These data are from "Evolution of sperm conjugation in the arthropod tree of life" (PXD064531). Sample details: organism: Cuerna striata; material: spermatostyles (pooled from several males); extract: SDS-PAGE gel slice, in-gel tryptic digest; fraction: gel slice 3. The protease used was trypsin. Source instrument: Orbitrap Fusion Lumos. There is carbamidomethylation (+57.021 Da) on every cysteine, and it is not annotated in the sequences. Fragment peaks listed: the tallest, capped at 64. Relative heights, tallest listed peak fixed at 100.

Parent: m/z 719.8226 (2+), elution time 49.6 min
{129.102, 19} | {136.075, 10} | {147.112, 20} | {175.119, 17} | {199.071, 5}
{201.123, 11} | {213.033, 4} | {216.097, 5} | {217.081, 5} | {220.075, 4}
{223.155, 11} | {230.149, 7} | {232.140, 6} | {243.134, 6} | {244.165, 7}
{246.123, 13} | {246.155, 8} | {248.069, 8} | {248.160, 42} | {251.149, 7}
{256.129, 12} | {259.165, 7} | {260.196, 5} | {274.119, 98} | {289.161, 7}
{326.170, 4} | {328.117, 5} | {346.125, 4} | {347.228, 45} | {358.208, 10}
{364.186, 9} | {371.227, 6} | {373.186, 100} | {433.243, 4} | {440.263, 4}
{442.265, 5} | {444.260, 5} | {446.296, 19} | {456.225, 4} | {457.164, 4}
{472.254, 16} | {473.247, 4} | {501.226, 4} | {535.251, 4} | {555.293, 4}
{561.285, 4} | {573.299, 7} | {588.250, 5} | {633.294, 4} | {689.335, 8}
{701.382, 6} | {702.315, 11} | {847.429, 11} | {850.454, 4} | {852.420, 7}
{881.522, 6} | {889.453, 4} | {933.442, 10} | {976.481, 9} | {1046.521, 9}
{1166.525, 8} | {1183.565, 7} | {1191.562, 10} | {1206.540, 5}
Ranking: {"SCSQESEEIEIK": "90%"}
PTMs: only the fixed ones | Explained intensity: 11% | Bonds covered: 4 of 11 | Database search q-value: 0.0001 | Protein: Uncharacterized protein (g.33660, A0A1B6GWR2) | Protein positions: 162-173 | Precursor neutral mass: 1437.631 Da | Stretches of unproven order: S1-C2, S3-Q4, E5-E10
Annotation: y1 (147.112), y2 (260.196), y8 (976.481), y10 (1191.562), b2 (248.069), y1-18 (129.102), y3-18 (371.227), a2 (220.075)